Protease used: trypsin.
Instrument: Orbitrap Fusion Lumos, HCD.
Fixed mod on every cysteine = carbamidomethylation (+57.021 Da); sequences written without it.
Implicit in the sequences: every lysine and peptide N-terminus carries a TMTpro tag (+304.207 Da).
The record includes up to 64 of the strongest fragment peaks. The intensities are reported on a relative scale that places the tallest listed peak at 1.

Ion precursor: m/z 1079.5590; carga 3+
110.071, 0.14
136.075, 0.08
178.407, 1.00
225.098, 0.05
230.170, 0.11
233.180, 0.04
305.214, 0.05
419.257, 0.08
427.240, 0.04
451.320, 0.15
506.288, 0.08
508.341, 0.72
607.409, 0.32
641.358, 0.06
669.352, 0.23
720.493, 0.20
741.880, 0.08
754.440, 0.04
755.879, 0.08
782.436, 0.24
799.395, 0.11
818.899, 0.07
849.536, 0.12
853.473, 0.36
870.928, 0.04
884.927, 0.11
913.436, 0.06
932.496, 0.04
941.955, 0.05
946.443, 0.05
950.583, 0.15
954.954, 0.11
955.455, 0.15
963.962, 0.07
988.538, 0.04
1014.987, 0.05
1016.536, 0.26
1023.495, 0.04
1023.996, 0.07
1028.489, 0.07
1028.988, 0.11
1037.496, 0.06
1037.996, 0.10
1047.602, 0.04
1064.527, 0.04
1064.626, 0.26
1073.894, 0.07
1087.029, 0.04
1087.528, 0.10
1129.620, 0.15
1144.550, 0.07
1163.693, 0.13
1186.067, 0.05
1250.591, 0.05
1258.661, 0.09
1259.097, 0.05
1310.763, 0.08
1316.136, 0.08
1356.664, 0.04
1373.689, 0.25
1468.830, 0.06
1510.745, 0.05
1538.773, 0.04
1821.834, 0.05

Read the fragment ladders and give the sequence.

Since the precursor at m/z 1079.5590 has charge 3+, its neutral mass is 3235.655 Da.

Beginning at water plus a proton (19.018), read the y ions from the C-terminus:
y1 451.320: +432.302 = K(+304.21)
y2 508.341: +57.021 = G
y3 607.409: +99.068 = V
y4 720.493: +113.084 = L/I
y5 849.536: +129.043 = E
y6 950.583: +101.047 = T
y7 1064.626: +114.043 = N
y8 1163.693: +99.067 = V
y9 1310.763: +147.070 = F
y11 1468.830: +158.067 = a mass that would fit A + S, or G + T
End of the y ladder to MH+: 1767.83 = a gap of unknown composition

b ions read from the N-terminal end; the starting point is a proton (1.007):
b1 419.257: +418.250 = N with the terminal +304.21
b2 506.288: +87.031 = S
b3 669.352: +163.064 = Y
b4 782.436: +113.084 = L/I
b5 853.473: +71.037 = A
b6 1016.536: +163.063 = Y
b7 1129.620: +113.084 = L/I
b8 1258.661: +129.041 = E
b9 1373.689: +115.028 = D
b10 1510.745: +137.056 = H

The complement of y 1468.830 lies 258.09 from b 1510.745: maybe E + E

These singly charged ions give only part of the sequence: NSYLAYLEDH<gap 258.09><gap 158.067>FVNTELVGK. Leu and Ile weigh the same, so both are written L.

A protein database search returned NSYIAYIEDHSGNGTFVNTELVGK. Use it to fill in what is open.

SGN weighs 258.096, for the gap of 258.09.
GT weighs 158.069, for the gap of 158.067.
Calculated mass 3235.665 Da; observed 3235.655 Da.

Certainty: 0.99
Interpreted peaks:
y1 451.320
y2 508.341
y3 607.409
y4 720.493
y5 849.536
y6 950.583
y7 1064.626
y8 1163.693
y9 1310.763
y11 1468.830
y15^2+ 932.496
b1 419.257
b2 506.288
b3 669.352
b4 782.436
b5 853.473
b6 1016.536
b7 1129.620
b8 1258.661
b9 1373.689
b10 1510.745
b10^2+ 755.879
b11^2+ 799.395
b13^2+ 884.927
b14^2+ 913.436
b15^2+ 963.962
b16^2+ 1037.496
b17^2+ 1087.029
b20^2+ 1259.097
y7-NH3 1047.602
b9-NH3 1356.664
b12-H2O^2+ 818.899
b15-H2O^2+ 954.954
b15-NH3^2+ 955.455
b16-H2O^2+ 1028.489
b16-NH3^2+ 1028.988
b19-NH3^2+ 1186.067
b20-NH3^2+ 1250.591
a3 641.358
a4 754.440
a6 988.538
precursor-NH3^3+ 1073.894
int(HS) 225.098
H immonium 110.071
Y immonium 136.075
cleaved tag 305.214
b16^2+ 13C 1037.996
b17^2+ 13C 1087.528